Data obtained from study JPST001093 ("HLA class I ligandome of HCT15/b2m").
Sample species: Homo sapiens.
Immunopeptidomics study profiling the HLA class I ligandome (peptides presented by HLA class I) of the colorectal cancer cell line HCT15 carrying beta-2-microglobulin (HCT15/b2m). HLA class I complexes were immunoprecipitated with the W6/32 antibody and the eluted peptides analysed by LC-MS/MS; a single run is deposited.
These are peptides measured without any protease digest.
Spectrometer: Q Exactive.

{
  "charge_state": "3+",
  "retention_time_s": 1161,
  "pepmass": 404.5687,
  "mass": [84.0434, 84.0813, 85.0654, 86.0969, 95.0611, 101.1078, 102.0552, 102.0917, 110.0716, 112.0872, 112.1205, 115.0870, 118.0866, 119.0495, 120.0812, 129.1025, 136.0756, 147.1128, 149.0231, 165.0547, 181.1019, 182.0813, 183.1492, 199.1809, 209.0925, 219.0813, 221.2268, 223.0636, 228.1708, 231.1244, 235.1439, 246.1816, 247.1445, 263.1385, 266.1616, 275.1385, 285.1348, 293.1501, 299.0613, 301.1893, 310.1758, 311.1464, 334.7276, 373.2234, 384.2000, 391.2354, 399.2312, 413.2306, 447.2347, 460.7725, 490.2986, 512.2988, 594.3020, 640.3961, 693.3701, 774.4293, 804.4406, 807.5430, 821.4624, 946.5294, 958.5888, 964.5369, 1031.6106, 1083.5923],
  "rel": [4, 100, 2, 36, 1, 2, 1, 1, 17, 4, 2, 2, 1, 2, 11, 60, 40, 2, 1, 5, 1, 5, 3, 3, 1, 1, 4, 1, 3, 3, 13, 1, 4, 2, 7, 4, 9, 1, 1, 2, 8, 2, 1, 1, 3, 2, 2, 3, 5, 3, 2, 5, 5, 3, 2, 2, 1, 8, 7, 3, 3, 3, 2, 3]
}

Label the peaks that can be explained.
* 84.0813 = Imm-K-NH3
* 101.1078 = a1
* 110.0716 = Imm-H
* 120.0812 = Imm-F
* 136.0756 = Imm-Y
* 182.0813 = y1
* 275.1385 = b2-NH3
* 293.1501 = y2-NH3
* 301.1893 = b5-NH3++
* 310.1758 = y2
* 373.2234 = b3-H2O
* 384.2000 = VFH internal
* 391.2354 = b3
* 413.2306 = FHK internal
* 447.2347 = y3
* 460.7725 = y7++
* 490.2986 = YVKV internal
* 512.2988 = KVFH internal
* 594.3020 = y4
* 693.3701 = y5
* 804.4406 = y6-NH3
* 821.4624 = y6
* 1083.5923 = y8

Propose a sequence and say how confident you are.
KYVKVFHKY - 99%

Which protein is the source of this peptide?
Zinc finger protein 708 (ZNF708, P17019), residues 144 to 152; the same sequence is also encoded elsewhere (other genes: 1).

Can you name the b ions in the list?
b3.

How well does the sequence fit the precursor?
Calc. m/z 404.5694, error -1.6 ppm.

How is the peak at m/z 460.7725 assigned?
Peak m/z 460.7725 -> y7++: the last 7 residues (VKVFHKY), charge 2+.